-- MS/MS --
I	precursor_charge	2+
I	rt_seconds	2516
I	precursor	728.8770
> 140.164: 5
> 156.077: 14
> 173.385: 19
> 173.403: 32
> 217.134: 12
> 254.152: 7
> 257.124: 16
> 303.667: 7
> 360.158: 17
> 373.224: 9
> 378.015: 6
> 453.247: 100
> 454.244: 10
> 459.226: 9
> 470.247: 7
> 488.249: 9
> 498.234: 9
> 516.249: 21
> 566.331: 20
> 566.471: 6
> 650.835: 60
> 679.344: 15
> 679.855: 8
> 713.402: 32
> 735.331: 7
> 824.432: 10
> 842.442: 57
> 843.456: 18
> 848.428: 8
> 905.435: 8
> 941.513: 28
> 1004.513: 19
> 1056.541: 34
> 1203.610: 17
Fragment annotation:
y1 +H: 156.077
y2 +T: 257.124
y4 +PV: 453.247
y5 +I: 566.331
y6 +F: 713.402
y7 +E: 842.442
y8 +V: 941.513
y9 +D: 1056.541
y10 +F: 1203.610
y11(2+) +P: 650.835
y12(2+) +G: 679.344
b3 +VGP: 254.152
b5 +FD: 516.249
b9: 1004.513
y7-18: 824.432
b5-18: 498.234
a5: 488.249
int(PFD): 360.158
int(PFDV): 459.226
Top hit: VGPFDVEFIPVTH, confident
Chemical formula: C70H101N15O19; Explained intensity: 75%; Backbone bonds with an ion: 11 of 12; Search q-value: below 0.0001; Species: Ferrimicrobium acidiphilum; Measured neutral mass: 1455.739 Da; Cleavage: one end was not made by the enzyme

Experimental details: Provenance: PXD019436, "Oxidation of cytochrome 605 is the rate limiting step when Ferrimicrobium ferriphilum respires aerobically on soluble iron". Source organism: Ferrimicrobium acidiphilum DSM 19497. Experimental condition: run type: fraction series; strain: DSM 19497; material: cells; fraction: basic reverse phase fraction 11. Digest: trypsin. MS instrument: Orbitrap Fusion | fragmentation: HCD.